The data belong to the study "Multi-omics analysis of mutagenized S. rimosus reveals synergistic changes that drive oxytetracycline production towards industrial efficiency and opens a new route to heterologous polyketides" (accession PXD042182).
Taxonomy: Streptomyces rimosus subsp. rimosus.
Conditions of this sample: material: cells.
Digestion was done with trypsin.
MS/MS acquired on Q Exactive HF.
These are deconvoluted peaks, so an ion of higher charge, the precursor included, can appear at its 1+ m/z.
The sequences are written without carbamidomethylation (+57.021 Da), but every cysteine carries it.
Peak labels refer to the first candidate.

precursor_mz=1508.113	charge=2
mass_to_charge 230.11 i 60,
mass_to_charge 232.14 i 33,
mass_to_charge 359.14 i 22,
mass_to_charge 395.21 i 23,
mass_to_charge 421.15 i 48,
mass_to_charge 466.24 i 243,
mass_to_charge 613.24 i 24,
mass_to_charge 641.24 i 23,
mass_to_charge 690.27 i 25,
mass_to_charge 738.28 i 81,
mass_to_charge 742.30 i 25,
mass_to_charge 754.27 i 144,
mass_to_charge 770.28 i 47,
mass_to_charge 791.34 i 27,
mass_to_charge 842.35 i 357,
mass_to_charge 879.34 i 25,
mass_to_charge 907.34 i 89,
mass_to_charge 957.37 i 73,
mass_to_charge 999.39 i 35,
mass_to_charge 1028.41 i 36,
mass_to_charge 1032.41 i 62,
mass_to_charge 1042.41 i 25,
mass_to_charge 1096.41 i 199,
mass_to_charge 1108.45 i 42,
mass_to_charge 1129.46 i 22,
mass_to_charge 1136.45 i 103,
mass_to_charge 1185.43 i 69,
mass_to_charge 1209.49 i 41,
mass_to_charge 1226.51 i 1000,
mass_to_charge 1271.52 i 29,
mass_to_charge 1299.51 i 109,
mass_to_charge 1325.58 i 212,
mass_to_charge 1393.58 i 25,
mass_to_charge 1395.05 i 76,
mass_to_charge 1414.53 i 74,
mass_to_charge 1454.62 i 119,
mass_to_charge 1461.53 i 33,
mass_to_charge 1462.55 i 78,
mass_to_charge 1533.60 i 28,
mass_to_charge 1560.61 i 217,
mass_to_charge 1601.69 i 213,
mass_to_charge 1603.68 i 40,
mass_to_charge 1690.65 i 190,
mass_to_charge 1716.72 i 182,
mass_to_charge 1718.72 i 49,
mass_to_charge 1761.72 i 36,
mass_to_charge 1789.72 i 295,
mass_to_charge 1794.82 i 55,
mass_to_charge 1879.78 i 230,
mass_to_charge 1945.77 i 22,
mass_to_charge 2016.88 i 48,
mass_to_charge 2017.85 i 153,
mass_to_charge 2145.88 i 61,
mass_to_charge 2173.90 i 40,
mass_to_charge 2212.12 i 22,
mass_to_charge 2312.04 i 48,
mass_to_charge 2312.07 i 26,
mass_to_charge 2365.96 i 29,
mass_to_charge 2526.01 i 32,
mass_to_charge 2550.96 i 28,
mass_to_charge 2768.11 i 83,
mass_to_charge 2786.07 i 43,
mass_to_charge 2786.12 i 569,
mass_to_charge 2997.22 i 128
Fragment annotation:
  232.14 y2 +GR
  395.21 y3 +Y
  466.24 y4 +A
  842.35 y7 +TCD
  957.37 y8 +D
  1028.41 y9 +A
  1129.46 y10 +T
  1226.51 y11 +P
  1325.58 y12 +V
  1454.62 y13 +E
  1601.69 y14 +F
  1716.72 y15 +D
  1879.78 y16 +Y
  2145.88 y18 +EH
  2365.96 y20 +GY
  2526.01 y21 +C
  2786.12 y23 +PY
  230.11 b2 +TQ
  999.39 b8
  1136.45 b9 +H
  1299.51 b10 +Y
  1414.53 b11 +D
  1690.65 b13 +FE
  1789.72 b14 +V
  2173.90 b18
  1209.49 y11-NH3
  2768.11 y23-H2O
  1108.45 a9
  1271.52 a10
  1761.72 a14
  421.15 int PYC
  641.24 int PYCGY
  770.28 int PYCGYE
Hits:
1. TQPYCGYEHYDFEVPTADTCDAYGR	0.99
Modifications: only the fixed ones
Theoretical neutral mass: 3014.2123 Da
Precursor neutral mass: 3014.211 Da
Residues whose order the peaks leave open: T1-Q2, P3-Y4, G6-Y7, T19-D21, G24-R25